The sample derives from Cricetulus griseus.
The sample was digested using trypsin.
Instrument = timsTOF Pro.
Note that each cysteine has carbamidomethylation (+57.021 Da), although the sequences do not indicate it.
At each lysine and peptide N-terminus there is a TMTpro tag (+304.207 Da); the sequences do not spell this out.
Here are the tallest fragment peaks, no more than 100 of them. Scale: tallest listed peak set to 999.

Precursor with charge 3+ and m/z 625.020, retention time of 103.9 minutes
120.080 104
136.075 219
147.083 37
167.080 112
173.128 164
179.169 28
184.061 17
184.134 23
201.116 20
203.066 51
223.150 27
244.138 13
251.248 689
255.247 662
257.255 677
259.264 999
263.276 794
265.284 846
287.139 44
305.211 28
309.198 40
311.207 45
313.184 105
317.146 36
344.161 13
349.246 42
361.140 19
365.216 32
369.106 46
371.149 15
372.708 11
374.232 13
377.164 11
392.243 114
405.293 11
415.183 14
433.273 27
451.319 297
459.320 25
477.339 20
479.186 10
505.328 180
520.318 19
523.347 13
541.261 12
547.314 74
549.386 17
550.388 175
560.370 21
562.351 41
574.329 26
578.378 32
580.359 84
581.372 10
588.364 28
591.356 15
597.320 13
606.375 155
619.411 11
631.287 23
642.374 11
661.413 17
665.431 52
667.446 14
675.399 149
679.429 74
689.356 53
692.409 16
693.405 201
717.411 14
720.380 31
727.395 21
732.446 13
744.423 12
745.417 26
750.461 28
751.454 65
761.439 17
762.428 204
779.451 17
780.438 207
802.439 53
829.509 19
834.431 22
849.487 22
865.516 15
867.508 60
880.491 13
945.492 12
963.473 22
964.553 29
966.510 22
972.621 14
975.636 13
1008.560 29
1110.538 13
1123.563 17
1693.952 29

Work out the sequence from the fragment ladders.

Converting the precursor at m/z 625.020 (3+) to neutral mass gives 1872.038 Da.

The y series goes from the C-terminus, and its starting value is water plus a proton (19.018):
y1 451.319: +432.301 = K(+304.21)
y2 550.388: +99.069 = V
y3 679.429: +129.041 = E
y4 750.461: +71.032 = A
Last y -> MH+ (whole peptide): 1122.58 = an unread stretch

In the b series, reading runs from the N-terminus and begins at a proton (1.007):
b1 392.243: +391.236 = S with the terminal +304.21
b2 505.328: +113.085 = L/I
b3 606.375: +101.047 = T
b4 693.405: +87.030 = S
b5 780.438: +87.033 = S
b7 1008.560: +228.122 = a gap that may be D + L/I, or E + V (this step gives no order)

Across the two ladders, b 1008.560 to the complement of y 750.461: 115.03 = D

The steps fix SLTSS[228.122]DAEVK, where a mass stands for residues that they leave open. L is written for L/I.

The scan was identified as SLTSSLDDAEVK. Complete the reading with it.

Gap 228.122 -> LD (228.111)
Total: 1872.034 Da calculated, 1872.038 Da from the precursor.

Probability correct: 99%
Peaks accounted for:
- cleaved tag, 305.21
- b1+, 392.24
- internal LDDA, 415.18
- y1+, 451.32
- a2+, 477.34
- b2+, 505.33
- y7++, 547.31
- y2+, 550.39
- a3+, 578.38
- b3-H2O+, 588.36
- b3+, 606.38
- y3-H2O+, 661.41
- b4-H2O+, 675.40
- y3+, 679.43
- b4+, 693.41
- y4-H2O+, 732.45
- y4+, 750.46
- b5-H2O+, 762.43
- b5+, 780.44
- y6-NH3+, 963.47
- b7+, 1008.56
- b8+, 1123.56
Probably mixed in: QGGPTYYIDTNALR (3+, m/z 625.00): y5+ 574.33, y6+ 689.36, b5+ 745.42, y7+ 802.44